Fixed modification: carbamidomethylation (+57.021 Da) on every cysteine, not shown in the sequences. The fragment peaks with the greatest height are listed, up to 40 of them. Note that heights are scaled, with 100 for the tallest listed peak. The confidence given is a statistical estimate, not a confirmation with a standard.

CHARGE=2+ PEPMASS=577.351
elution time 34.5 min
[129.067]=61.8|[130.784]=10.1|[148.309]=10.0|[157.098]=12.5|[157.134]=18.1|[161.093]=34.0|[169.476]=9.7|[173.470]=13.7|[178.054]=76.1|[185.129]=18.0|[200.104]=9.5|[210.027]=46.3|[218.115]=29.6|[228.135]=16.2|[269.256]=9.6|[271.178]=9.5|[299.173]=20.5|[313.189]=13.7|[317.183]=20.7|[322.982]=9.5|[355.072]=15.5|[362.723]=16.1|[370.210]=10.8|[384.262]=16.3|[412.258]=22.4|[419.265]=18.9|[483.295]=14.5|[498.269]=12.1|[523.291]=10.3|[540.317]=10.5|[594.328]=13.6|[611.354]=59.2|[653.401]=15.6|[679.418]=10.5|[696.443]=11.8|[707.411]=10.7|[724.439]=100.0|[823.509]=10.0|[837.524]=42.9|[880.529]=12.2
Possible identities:
#1 LAGGIAQILVGAA [firm, 99%]
Theoretical neutral mass: 1152.6867 Da; Matched intensity: 64%; Bonds covered: 9 of 12; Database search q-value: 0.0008; Precursor neutral mass: 1152.687 Da; Peptide ends: one end was not made by the enzyme
Fragment assignments: internal AG (129.07), internal VG (157.10), a2 (157.13), y2 (161.09), b2 (185.13), y3-H2O (200.10), y3 (218.12), internal GGI (228.14), a4 (271.18), b4 (299.17), internal IAQ (313.19), y4 (317.18), internal GIAQ (370.21), a5 (384.26), b5 (412.26), b6 (483.30), b7-NH3 (594.33), b7 (611.35), a8 (696.44), b8-NH3 (707.41), b8 (724.44), b9 (837.52)

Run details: Sample from Candidatus Kuenenia stuttgartensis. French press lysis, SEC (Superdex 200, 100 mM ammonium bicarbonate), GAPDH internal standard, DTT/IAA, trypsin digestion, C18 desalting, nano-LC-MS/MS on Orbitrap Fusion, 60 min gradient. Sample conditions: run type: fraction series; strain: CSTR1; material: cell extract; extract: size exclusion fraction F17 (0.5 mL); fraction: F17. Digestion enzyme: trypsin. Note that the data were acquired on Orbitrap Fusion with HCD fragmentation.